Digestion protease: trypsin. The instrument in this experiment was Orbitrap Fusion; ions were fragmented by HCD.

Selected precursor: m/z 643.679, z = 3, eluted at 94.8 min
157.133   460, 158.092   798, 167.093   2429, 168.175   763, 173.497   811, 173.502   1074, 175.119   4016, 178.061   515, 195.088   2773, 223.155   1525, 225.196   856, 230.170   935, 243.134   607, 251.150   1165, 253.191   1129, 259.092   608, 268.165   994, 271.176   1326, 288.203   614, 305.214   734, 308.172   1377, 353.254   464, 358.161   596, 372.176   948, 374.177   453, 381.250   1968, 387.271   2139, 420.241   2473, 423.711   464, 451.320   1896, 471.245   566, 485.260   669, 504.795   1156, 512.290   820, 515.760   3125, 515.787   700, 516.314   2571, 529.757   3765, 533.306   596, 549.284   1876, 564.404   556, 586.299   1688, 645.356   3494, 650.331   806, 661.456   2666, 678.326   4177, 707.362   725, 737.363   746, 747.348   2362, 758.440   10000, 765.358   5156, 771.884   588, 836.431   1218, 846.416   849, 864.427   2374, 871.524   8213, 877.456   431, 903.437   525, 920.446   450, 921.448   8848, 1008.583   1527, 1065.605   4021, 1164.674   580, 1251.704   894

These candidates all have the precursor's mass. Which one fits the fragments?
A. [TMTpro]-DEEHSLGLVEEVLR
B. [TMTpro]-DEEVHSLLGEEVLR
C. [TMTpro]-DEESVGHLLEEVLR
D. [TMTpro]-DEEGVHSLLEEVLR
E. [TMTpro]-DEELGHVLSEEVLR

Answer C: [TMTpro]-DEESVGHLLEEVLR.

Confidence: high
Labelled peaks: 158.092 y1-17, 167.093 internal GH-28, 175.119 y1, 195.088 internal GH, 223.155 internal HL-28, 243.134 internal LE, 251.150 internal HL, 259.092 internal EE, 271.176 y2-17, 288.203 y2, 305.214 tag ion, 308.172 internal GHL, 358.161 internal EEV, 372.176 internal LEE, 387.271 y3, 420.241 b1, 471.245 internal LEEV, 485.260 internal LLEE, 504.795 y8^2, 516.314 y4, 529.757 b7^2, 533.306 y9^2, 549.284 b2, 586.299 b8^2, 645.356 y5, 650.331 a3, 678.326 b3, 707.362 b10^2, 737.363 a4, 747.348 b4-18, 758.440 y6, 765.358 b4, 771.884 b11^2, 836.431 a5, 846.416 b5-18, 864.427 b5, 871.524 y7, 903.437 b6-18, 921.448 b6, 1008.583 y8, 1065.605 y9, 1164.674 y10, 1251.704 y11